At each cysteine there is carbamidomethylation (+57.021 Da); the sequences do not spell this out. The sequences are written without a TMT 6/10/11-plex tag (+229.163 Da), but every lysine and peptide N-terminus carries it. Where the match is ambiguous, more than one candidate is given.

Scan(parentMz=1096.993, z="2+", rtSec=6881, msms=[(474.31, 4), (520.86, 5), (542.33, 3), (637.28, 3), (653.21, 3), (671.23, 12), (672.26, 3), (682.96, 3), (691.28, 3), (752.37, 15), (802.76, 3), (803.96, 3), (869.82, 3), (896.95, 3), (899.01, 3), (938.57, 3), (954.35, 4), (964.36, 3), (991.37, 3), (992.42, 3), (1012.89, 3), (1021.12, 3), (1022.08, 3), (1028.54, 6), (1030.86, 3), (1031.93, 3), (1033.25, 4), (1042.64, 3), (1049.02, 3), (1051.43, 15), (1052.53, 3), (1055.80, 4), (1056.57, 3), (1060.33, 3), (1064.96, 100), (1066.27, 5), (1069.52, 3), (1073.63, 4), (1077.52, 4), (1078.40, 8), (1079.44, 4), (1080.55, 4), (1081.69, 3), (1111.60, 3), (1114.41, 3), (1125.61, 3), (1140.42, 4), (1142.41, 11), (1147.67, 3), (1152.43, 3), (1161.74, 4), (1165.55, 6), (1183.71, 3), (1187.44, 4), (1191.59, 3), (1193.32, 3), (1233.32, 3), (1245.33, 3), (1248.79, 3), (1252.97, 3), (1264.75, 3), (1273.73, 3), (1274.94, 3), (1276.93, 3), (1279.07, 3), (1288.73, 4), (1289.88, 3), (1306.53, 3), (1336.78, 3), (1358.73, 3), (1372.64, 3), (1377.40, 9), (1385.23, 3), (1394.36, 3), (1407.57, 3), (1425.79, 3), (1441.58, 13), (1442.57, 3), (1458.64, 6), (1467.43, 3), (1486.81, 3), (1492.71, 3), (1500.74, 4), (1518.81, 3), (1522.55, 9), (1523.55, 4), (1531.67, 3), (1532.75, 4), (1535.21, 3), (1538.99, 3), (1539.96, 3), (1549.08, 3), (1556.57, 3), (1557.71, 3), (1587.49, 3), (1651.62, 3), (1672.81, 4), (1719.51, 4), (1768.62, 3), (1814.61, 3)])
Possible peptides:
* MLYDM[+15.9949]ENPPADEYFGR - 99%
Modified residues: oxidation on M5
Monoisotopic mass: 2191.9757 Da
Bonds covered: 9 of 15
Protein: Lipoma-preferred partner (LPP, Q93052)
Location: 400-415
Precursor neutral mass: 2191.971 Da
Explained peaks: 474.31 (b2), 542.33 (y4), 637.28 (b3), 671.23 (y5), 672.26 (y5 iso1), 752.37 (b4), 954.35 (y8), 1028.54 (b6), 1051.43 (y9), 1052.53 (y9 iso1), 1114.41 (a7), 1142.41 (b7), 1165.55 (y10), 1407.57 (b10), 1441.58 (y12), 1442.57 (y12 iso1), 1522.55 (b11), 1523.55 (b11 iso1), 1556.57 (y13), 1557.71 (y13 iso1), 1651.62 (b12)

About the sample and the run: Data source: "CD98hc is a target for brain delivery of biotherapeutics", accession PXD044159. Sample from Homo sapiens. The protein sample was treated with trypsin for digestion. Which instrument and fragmentation? Orbitrap Fusion and CID. MS2 resolution: low (0.5 m/z tolerance).